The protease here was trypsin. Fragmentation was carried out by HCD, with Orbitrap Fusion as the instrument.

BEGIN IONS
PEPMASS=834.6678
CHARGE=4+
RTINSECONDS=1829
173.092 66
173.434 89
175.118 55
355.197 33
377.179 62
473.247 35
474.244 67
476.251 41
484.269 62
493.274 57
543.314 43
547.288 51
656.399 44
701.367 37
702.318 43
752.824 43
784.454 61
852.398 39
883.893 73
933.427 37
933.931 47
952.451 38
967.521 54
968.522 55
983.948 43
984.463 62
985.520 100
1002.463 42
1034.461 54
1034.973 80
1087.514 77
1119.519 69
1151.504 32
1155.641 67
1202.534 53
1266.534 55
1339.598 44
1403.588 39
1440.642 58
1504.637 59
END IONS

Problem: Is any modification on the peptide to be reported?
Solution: Affirmative: oxidation on M25.

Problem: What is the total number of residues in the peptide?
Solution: 30 residues.

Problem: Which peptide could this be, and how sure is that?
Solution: TAIKEIQNSIGITTVYVTHDQEEAM(ox)AVSDR (secure)

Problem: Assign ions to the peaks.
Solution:
m/z 173.092: b2
m/z 175.118: y1
m/z 377.179: y3
m/z 476.251: y4
m/z 484.269: b9-18^2+
m/z 493.274: b9^2+
m/z 543.314: b5
m/z 547.288: y5
m/z 656.399: b6
m/z 752.824: y13^2+
m/z 784.454: b7
m/z 883.893: y15^2+
m/z 933.427: y16^2+
m/z 933.931: y16^2+ isotope
m/z 967.521: b9-18
m/z 968.522: b9-17
m/z 983.948: y17^2+
m/z 985.520: b9
m/z 1034.461: y18^2+
m/z 1119.519: y20^2+
m/z 1151.504: y10
m/z 1155.641: b11
m/z 1202.534: y11-64
m/z 1266.534: y11
m/z 1339.598: y12-64
m/z 1403.588: y12
m/z 1440.642: y13-64
m/z 1504.637: y13